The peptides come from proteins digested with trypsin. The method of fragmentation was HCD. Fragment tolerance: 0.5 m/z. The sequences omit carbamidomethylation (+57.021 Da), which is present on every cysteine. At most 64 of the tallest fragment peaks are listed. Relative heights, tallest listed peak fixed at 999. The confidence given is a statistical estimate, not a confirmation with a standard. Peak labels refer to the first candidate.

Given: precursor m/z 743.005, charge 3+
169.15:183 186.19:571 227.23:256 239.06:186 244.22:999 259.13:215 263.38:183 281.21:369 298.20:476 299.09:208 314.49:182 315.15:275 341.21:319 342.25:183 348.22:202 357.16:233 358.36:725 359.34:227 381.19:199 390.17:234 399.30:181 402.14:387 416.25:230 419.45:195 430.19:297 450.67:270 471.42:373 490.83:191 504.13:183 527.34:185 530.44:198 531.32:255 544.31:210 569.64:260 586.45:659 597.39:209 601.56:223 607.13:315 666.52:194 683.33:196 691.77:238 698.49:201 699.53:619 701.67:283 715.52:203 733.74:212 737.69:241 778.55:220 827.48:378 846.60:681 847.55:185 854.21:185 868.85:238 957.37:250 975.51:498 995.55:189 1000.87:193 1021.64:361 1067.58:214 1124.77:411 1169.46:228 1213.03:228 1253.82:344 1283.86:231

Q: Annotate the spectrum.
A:
244.22	y2
358.36	y3
846.60	y7
586.45	y5
699.53	y6
186.19	b2
975.51	y8
298.20	b3-NH3
402.14	b4
471.42	y4
1021.64	y17++
315.15	b3
227.23	y2-NH3
957.37	y16++
359.34	y3 iso1
601.56	b6
698.49	b7-H2O
847.55	y7 iso1
169.15	b2-NH3

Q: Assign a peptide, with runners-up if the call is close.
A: ANESAKDM[Oxidation]TCQEFIDLNPK
Match probability: 0.99

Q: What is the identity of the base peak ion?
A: The signal at m/z 244.22 corresponds to y2, namely the last 2 residues (PK), charge 1+.